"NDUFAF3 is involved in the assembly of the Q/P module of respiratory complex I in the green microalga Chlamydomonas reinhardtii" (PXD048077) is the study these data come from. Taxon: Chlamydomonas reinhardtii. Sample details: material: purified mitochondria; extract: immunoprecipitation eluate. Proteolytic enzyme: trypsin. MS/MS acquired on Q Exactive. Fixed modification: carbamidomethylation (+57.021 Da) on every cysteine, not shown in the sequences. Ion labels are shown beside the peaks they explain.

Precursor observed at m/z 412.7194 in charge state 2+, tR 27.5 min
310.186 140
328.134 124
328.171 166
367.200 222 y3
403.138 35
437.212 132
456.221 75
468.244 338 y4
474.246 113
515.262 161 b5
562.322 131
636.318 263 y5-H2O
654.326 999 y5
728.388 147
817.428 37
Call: GLWTGKY 0.99
Modified residues: none
Formula: C40H57N9O10
Theoretical neutral mass: 823.4228 Da
Precursor mass error: +1.7 ppm
Bond coverage: 4 of 6
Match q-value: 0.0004
Measured neutral mass: 823.424 Da
Order not shown by the fragments: G1-L2, K6-Y7